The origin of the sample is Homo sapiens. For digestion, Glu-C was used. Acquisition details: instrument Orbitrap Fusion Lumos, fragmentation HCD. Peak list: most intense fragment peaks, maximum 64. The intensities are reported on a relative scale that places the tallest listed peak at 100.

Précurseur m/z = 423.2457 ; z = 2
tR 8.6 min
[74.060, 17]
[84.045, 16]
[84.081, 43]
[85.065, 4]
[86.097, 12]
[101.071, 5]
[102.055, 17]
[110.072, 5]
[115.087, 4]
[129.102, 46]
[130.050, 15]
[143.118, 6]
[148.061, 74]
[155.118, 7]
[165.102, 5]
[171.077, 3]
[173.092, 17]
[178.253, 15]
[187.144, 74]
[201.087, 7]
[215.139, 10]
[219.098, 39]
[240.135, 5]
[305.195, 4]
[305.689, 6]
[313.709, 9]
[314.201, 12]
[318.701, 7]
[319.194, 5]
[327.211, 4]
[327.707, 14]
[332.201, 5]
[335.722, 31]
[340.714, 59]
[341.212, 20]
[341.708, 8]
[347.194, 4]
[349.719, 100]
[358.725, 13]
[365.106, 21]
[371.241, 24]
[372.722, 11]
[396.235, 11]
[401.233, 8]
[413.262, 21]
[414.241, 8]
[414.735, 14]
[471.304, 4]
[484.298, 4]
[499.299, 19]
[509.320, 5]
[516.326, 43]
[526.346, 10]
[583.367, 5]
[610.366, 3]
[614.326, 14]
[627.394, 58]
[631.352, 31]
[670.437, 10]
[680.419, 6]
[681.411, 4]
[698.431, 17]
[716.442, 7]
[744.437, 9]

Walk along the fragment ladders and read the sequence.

Precursor m/z = 423.2457, charge = 2+, neutral mass = 844.477 Da.

With water plus a proton (19.018) as the starting point, the y ladder from the C-terminus reads:
y1 148.061: +129.043 = E
y2 219.098: +71.037 = A
y3 347.194: +128.096 = K
y5 631.352: +284.158 = possibly Q + R (order not shown)
y6 744.437: +113.085 = L/I
The last y ion falls 101.05 short of MH+, which corresponds to T

b ladder as read from the N-terminus, with a proton (1.007) as the base:
b2 215.139: +214.132 = possibly L/I + T (order not shown)
b3 371.241: +156.102 = R
b4 499.299: +128.058 = Q
b5 627.394: +128.095 = K
b6 698.431: +71.037 = A
The whole peptide (MH+ - H2O) lies 129.04 above the last b ion, matching E

The matched peptide reads TLRQKAE and has a calculated mass of 844.477 Da. Caveat: nothing in these steps tells L from I.

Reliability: very strong, 99%
Ion assignments:
74.060  a_1
84.045  E-H2O immonium
84.081  K-NH3 immonium
86.097  L/I immonium
101.071  Q immonium
102.055  E immonium
130.050  y_1-H2O
148.061  y_1
187.144  a_2
201.087  y_2-H2O
215.139  b_2
219.098  y_2
305.195  b_5-H2O^2
305.689  b_5-NH3^2
314.201  b_5^2
340.714  b_6-H2O^2
347.194  y_3
349.719  b_6^2
371.241  b_3
372.722  y_6^2
413.262  internal RQK
414.241  precursor-H2O^2
414.735  precursor-NH3^2
471.304  a_4
484.298  internal RQKA
499.299  b_4
526.346  internal LRQK
610.366  b_5-NH3
614.326  y_5-NH3
627.394  b_5
631.352  y_5
670.437  a_6
680.419  b_6-H2O
681.411  b_6-NH3
698.431  b_6
744.437  y_6